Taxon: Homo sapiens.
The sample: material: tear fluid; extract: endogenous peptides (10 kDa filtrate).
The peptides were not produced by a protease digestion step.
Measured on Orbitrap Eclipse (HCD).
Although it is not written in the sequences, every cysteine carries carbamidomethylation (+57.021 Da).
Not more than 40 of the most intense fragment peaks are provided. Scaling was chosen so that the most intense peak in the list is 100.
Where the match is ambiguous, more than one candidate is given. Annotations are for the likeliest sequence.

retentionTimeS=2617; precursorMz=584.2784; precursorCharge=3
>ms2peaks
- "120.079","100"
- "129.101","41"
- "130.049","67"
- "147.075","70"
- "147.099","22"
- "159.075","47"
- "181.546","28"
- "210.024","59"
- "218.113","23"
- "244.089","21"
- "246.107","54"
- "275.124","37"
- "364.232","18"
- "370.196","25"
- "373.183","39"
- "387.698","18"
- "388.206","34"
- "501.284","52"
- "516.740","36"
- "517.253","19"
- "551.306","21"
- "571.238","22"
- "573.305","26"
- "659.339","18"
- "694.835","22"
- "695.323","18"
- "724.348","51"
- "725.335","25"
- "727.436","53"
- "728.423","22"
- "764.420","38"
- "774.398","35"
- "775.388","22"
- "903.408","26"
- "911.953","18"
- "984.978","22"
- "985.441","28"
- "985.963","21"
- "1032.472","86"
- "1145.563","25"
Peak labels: 159.075 (y2-18); 246.107 (y3-18); 275.124 (b2); 364.232 (internal HLL); 370.196 (b3-18); 387.698 (b7^2); 388.206 (b3); 501.284 (b4); 516.740 (b9^2); 694.835 (b12^2); 774.398 (b7); 1032.472 (b9); 1145.563 (b10)
Proposed sequence: HHLLASDEEIQDVSGT, 0.90
Formula: C73H115N21O29
Calculated mass: 1749.8170 Da
Precursor mass error: -2.0 ppm
Bonds covered: 7 of 15
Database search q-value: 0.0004
Measured neutral mass: 1749.813 Da
Order not fixed by the main ion series: A5-D7, Q11-D12, V13-T16